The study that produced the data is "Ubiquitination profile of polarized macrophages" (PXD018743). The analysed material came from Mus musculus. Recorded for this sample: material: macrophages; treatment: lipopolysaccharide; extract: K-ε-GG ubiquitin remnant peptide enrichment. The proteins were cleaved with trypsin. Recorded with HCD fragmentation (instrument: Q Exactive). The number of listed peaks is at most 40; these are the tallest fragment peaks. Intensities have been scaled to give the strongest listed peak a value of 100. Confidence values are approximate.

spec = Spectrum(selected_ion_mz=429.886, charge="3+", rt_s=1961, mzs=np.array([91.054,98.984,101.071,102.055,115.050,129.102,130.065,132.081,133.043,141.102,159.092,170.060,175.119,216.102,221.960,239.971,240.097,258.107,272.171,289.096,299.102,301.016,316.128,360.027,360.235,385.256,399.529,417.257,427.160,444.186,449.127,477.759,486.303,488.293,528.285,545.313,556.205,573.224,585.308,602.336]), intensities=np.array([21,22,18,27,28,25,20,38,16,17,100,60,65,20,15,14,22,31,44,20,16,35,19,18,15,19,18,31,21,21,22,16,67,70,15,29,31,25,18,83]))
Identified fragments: 175.119 y(1) | 417.257 y(2) | 488.293 y(3) | 602.336 y(4) | 316.128 b(2) | 444.186 b(3) | 573.224 b(4) | 585.308 y(4)-NH3 | 477.759 y(7)-H2O++ | 427.160 b(3)-NH3 | 556.205 b(4)-NH3 | 240.097 internal-EQ-H2O | 258.107 internal-EQ | 101.071 imm(Q) | 102.055 imm(E) | 159.092 imm(W)
Top candidate: WEQELNAK(+114.04)R
How sure: very strong, 99%
Modifications: a diglycine remnant of ubiquitin on K8; Molecular formula: C55H86N18O18; Intensity explained: 49%; Backbone bonds with an ion: 7 of 8; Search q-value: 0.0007; Source protein: Histone-lysine N-methyltransferase SUV39H1 (Suv39h1, O54864); Residues: 131-139; Taxon: Mus musculus; Stretches of unproven order: W1-E2